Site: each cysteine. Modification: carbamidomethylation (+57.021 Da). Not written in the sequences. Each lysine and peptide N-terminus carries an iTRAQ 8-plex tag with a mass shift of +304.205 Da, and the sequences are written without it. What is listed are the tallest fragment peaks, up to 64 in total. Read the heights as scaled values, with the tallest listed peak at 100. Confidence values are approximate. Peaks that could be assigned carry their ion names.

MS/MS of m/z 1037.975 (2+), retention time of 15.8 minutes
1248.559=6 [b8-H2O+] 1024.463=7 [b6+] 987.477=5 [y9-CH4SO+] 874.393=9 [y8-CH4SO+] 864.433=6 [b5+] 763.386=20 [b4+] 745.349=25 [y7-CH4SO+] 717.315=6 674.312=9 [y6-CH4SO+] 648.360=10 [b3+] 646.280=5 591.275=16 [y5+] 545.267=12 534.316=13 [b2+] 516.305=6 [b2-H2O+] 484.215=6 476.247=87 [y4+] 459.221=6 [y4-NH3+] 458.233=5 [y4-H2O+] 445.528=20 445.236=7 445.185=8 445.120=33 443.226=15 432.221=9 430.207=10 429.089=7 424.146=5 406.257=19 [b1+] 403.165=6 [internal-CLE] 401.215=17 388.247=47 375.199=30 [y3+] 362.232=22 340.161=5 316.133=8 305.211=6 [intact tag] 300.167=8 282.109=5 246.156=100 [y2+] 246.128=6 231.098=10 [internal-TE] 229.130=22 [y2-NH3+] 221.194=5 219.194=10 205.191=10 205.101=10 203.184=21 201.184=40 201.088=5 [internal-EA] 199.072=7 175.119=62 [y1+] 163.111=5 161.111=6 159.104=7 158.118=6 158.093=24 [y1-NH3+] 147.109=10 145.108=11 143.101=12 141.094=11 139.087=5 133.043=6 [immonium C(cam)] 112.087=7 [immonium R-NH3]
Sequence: TQNDTCLEAM[Oxidation]DTEAR
How sure: 90%
Runners-up: none
Calculated mass: 2073.9250 Da
Intensity explained: 55%
Precursor neutral mass: 2073.935 Da
Stretches of unproven order: L7-M10

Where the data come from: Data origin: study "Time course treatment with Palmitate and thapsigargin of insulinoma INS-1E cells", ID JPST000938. Sample: Rattus rattus. Sample conditions: material: INS-1E insulinoma cells; strain: INS-1E. Peptides were generated by digestion with trypsin. Peptides were fragmented with HCD and the spectra were recorded on LTQ Orbitrap Velos.